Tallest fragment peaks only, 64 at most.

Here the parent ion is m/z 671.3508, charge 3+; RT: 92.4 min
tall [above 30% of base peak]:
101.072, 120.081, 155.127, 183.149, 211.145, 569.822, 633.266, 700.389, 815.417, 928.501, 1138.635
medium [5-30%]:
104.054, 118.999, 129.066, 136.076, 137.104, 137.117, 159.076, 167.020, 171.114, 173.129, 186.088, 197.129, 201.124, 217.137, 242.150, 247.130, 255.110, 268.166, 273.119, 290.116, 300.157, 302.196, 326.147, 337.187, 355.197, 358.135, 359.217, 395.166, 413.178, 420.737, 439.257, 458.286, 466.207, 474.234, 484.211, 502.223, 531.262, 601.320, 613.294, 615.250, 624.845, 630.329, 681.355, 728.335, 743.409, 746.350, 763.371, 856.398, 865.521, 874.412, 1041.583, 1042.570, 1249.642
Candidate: AGGSASAMLQPLLDNQVGFK[+8.0142] - 99%
Modifications: a heavy SILAC label on K20 | Precursor mass error: +0.9 ppm | Share of listed intensity explained: 75% | Bonds covered: 15 of 19 | Source protein: Proteasome subunit beta type-1 (PSMB1, P20618) | Protein's organism: Homo sapiens | Measured neutral mass: 2011.031 Da
Labelled peaks: y10 = 1138.635, y8 = 928.501, int. PL-CO = 183.149, y7 = 815.417, a2 = 101.072, y6 = 700.389, b8 = 633.266, int. PL = 211.145, y10++ = 569.822, F immonium = 120.081, y1 = 155.127, int. LQ = 242.150, b7 = 502.223, b10 = 874.412, y3 = 359.217, M immonium = 104.054, b2 = 129.066, y4 = 458.286, y9 = 1041.583, b7-H2O = 484.211, b4-H2O = 255.110, b4 = 273.119, y1-H2O = 137.117, b6-H2O = 413.178, b9 = 746.350, b5-H2O = 326.147, b9-H2O = 728.335, int. SAM = 290.116, int. PLLD = 439.257, b10-H2O = 856.398, y11-H2O++ = 624.845, b3 = 186.088, y2 = 302.196, int. DNQ = 358.135, int. PLLDNQ = 681.355, int. SA = 159.076, a7 = 474.234

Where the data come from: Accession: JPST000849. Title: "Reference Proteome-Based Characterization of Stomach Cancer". Origin (species): Homo sapiens. Protease used: trypsin. The peptide ions were fragmented by HCD; the mass spectrometer was Q Exactive.